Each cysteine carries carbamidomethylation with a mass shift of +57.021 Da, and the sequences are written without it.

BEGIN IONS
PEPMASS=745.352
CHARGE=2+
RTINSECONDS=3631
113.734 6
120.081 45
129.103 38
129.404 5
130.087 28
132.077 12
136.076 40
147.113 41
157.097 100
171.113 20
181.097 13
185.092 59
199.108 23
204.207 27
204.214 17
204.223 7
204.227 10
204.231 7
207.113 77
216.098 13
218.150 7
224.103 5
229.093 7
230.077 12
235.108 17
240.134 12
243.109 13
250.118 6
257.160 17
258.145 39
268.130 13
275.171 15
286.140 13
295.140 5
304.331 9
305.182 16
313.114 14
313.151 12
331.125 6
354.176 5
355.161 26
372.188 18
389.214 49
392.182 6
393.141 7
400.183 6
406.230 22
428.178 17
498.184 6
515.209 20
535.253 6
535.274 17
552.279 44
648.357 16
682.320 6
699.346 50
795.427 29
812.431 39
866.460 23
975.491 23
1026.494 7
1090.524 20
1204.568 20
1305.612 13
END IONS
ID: SPTNDYLFYNQK 99%
Chemical formula: C68H96N16O22 | Explained intensity: 70% | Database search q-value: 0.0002 | Precursor neutral mass: 1488.689 Da | Order not shown by the fragments: S1-P2
Peak labels: 157.097 a2; 185.092 b2; 699.346 y5; 389.214 y3; 120.081 imm. F; 552.279 y4; 147.113 y1; 136.076 imm. Y; 258.145 a3; 812.431 y6; 129.103 y1-H2O; 130.087 y1-NH3; 199.108 int(PT); 975.491 y7; 1090.524 y8; 1204.568 y9; 171.113 int(PT-CO); 515.209 b5; 372.188 y3-NH3; 257.160 y2-H2O; 428.178 int(PTND); 275.171 y2; 313.114 int(TND-H2O); 286.140 b3; 268.130 b3-H2O; 216.098 int(TN); 243.109 int(NQ); 1305.612 y10; 181.097 int(PT-H2O); 230.077 int(ND); 313.151 int(PTN); 393.141 int(NDY); 498.184 b5-NH3; 535.253 y4-NH3; 392.182 int(DYL); 400.183 b4; 682.320 y5-NH3; 331.125 int(TND); 295.140 int(PTN-H2O)

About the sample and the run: Proteins were proteolysed with trypsin. Measured on Q Exactive.